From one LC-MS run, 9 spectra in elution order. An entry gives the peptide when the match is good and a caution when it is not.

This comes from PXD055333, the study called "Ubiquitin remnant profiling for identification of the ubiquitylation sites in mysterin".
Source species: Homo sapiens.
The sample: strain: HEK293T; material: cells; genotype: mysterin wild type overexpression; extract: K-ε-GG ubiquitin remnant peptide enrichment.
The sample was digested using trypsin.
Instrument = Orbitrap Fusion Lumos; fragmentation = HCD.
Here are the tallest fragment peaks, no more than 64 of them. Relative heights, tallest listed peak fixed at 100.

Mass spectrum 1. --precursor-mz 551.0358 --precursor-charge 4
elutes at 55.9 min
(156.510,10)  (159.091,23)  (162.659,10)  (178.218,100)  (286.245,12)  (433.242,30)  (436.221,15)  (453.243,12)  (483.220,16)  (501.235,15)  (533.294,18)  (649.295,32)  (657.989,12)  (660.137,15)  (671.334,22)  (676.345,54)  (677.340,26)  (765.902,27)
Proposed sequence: GLEEK(gg)PGGDKLSTVGWASQK
ID confidence: low
Annotated peaks:
433.242 y4
676.345 y6
765.902 y15(2+)
671.334 b5
159.091 immonium W

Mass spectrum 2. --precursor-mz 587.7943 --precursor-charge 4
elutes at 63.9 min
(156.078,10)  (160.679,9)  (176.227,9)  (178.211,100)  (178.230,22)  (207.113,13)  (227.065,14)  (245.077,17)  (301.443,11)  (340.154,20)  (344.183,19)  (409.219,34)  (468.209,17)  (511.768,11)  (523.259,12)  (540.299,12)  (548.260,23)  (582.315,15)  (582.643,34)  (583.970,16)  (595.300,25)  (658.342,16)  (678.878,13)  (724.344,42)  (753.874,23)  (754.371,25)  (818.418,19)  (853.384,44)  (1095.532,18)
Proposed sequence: EDLQLDKPASGVK(gg)EEWYAR
ID confidence: fairly high
Elemental formula: C103H158N28O35
Species: Homo sapiens
Stretches of unproven order: E1-D2, L3-K7, P8-V12, Y17-R19
Annotated peaks:
409.219 y3
595.300 y4
724.344 y5
853.384 y6
1095.532 y7
548.260 y7(2+)
753.874 y12(2+)
245.077 b2
227.065 b2-H2O
340.154 b3-H2O
468.209 b4-H2O
754.371 y12(2+) M+1

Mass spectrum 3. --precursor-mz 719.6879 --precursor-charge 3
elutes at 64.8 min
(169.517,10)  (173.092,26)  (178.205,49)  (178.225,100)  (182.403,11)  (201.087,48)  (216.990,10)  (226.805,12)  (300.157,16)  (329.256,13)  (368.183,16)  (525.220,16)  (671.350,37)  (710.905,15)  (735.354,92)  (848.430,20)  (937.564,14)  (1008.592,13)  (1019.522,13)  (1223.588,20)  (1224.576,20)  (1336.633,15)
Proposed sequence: AEVYTK(gg)QGFGNLPIC(cam)M(ox)AK
ID confidence: fairly high
Elemental formula: C94H149N25O29S2
Species: Homo sapiens
Stretches of unproven order: A1-E2, Y4-Q7, G8-N11, P13-I14, C15-K18
Annotated peaks:
525.220 y4
735.354 y6
368.183 y6(2+)
848.430 y7
1223.588 y11
201.087 b2
300.157 b3
173.092 a2

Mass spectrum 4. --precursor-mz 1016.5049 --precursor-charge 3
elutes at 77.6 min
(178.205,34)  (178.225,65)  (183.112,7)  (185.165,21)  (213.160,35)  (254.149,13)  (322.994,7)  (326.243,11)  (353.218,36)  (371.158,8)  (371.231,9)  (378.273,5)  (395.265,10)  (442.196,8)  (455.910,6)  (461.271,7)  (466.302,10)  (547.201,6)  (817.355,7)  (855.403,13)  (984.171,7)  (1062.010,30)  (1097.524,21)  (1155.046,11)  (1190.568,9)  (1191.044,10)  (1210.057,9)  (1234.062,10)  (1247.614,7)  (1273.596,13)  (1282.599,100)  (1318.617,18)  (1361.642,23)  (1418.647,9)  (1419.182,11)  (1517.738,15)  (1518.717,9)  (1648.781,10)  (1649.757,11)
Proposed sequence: VIISAPSADAPMFVMGVNHEK(gg)YDNSLK
ID confidence: high
Elemental formula: C134H211N35O42S2
Species: Homo sapiens
Stretches of unproven order: V1-I2, S4-A5, P11-V14, G16-V17, H19-D23, N24-K27
Annotated peaks:
461.271 y4
1247.614 y9
1361.642 y10
1517.738 y12
1648.781 y13
1062.010 y17(2+)
1097.524 y18(2+)
1155.046 y19(2+)
1190.568 y20(2+)
1234.062 y21(2+)
1282.599 y22(2+)
213.160 b2
326.243 b3
1273.596 y22-H2O(2+)
395.265 b4-H2O
466.302 b5-H2O
185.165 a2
371.158 internal-PSAD
442.196 internal-PSADA

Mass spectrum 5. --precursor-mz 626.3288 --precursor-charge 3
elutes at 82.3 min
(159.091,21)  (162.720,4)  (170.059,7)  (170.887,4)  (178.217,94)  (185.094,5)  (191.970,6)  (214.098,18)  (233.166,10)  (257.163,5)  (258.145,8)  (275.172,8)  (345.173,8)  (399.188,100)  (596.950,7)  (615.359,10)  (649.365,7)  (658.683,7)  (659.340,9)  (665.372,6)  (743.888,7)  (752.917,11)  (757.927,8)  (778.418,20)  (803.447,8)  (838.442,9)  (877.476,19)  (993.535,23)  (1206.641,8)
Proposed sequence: WWGLQSK(gg)VENFIQK
ID confidence: fairly high
Elemental formula: C88H129N23O23
Species: Homo sapiens
Stretches of unproven order: G3-Q5, S6-K7, N10-I12, Q13-K14
Annotated peaks:
275.172 y2
649.365 y5
778.418 y6
877.476 y7
1206.641 y9
752.917 y12(2+)
258.145 y2-NH3
659.340 y10-NH3(2+)
345.173 a2
159.091 immonium W

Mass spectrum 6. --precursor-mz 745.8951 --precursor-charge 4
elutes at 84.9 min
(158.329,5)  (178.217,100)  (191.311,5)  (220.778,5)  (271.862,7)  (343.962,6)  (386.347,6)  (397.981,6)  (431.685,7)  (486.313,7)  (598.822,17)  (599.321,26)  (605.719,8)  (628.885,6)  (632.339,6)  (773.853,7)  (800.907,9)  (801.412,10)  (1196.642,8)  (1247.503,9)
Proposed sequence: K(gg)INELTGIKESDTGLAPPALWDLAADK
ID confidence: low
Annotated peaks:
1196.642 y11
598.822 y11(2+)
599.321 b4
800.907 b14(2+)
801.412 b14(2+) M+1

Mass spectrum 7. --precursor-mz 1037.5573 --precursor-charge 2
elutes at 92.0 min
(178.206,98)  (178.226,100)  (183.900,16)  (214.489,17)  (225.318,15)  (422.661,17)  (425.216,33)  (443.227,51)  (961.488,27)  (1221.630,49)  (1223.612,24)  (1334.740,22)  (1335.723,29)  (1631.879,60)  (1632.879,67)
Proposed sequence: EK(gg)APSIIFIDELDAIGTK
ID confidence: low
Annotated peaks:
961.488 y9
1221.630 y11
1334.740 y12
1631.879 y15
443.227 b3
425.216 b3-H2O
1632.879 y15 M+1

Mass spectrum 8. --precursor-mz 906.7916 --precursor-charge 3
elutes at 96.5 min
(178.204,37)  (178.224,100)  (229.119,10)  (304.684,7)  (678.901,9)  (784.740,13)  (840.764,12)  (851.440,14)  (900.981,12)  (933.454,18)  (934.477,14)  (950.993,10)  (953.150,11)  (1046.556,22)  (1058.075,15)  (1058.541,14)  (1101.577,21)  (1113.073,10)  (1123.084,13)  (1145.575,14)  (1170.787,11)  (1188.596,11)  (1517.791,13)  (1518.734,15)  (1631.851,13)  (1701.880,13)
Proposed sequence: LDNSSSGASVVAIDNK(gg)IEQAMDLVK
ID confidence: fairly high
Other possibilities: LDNSSSGASVVAIDNKIEQAMDLVK(gg) [very low]
The doubt is over which residue is modified.
Elemental formula: C113H192N32O43S
Species: Homo sapiens
Stretches of unproven order: L1-D2, G7-V10, A12-I13, D14-K16, E18-K25
Annotated peaks, assuming the first:
933.454 y8
1046.556 y9
1517.791 y12
1701.880 y14
851.440 y14(2+)
900.981 y15(2+)
1058.075 y19(2+)
1101.577 y20(2+)
1188.596 y22(2+)
229.119 b2

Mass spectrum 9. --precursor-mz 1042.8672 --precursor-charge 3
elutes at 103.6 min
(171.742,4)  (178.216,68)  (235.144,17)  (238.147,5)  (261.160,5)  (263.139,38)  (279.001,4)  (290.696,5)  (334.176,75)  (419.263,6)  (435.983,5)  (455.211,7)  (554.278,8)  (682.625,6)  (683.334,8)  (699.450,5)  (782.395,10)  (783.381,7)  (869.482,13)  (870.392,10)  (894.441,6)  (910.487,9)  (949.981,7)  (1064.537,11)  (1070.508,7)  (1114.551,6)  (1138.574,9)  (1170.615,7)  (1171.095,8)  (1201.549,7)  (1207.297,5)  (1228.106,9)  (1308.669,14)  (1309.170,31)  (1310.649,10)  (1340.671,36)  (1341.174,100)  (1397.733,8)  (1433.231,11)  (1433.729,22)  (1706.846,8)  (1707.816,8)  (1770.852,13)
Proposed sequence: VYALPEDLVEVKPK(gg)MVMTVFAC(cam)LM(ox)GR
ID confidence: fairly high
Elemental formula: C139H228N34O39S4
Species: Homo sapiens
Stretches of unproven order: V1-Y2, P5-V11, P13-V16, T18-V19, F20-R26
Annotated peaks:
870.392 y7
1070.508 y9
1201.549 y10
1770.852 y14
949.981 y15(2+)
1340.671 y22(2+)
263.139 b2
334.176 b3
1706.846 y14-CH4SO
1308.669 y22-CH4SO(2+)
1309.170 b22-H2O(2+)
235.144 a2
455.211 internal-LPED
554.278 internal-PEDLV
1341.174 y22(2+) M+1